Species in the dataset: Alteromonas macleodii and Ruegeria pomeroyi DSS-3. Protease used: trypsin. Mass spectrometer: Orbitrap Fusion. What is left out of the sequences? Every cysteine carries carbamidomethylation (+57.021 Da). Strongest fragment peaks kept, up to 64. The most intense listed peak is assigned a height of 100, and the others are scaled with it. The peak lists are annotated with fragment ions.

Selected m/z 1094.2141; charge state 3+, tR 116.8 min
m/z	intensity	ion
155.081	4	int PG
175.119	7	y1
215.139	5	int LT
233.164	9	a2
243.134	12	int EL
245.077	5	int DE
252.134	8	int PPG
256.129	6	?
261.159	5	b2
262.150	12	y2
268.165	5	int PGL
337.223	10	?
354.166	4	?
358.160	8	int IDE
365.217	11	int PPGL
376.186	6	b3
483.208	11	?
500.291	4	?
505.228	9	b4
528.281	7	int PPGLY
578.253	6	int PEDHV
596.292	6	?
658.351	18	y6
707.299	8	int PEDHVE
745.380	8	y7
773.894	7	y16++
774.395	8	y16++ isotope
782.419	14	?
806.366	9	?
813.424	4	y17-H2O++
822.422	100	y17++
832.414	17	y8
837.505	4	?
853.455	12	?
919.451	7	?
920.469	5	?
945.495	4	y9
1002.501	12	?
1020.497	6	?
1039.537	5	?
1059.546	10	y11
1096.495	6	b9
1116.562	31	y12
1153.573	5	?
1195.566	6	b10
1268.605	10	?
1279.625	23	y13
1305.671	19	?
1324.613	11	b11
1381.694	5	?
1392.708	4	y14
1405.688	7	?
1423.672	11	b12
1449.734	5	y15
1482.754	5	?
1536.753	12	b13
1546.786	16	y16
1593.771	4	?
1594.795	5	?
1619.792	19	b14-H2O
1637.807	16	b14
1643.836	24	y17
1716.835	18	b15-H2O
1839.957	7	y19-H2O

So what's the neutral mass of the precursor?
Applying (m/z − 1.00728) × 3 yields 3279.620 Da.

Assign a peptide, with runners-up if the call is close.
FIDELPEDHVEVLTPPGLYGGGLSSPGIESR - 99%

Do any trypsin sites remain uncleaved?
No site was missed.

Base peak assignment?
m/z 822.422 is identified as y17++, representing the last 17 residues (PPGLYGGGLSSPGIESR), charge 2+.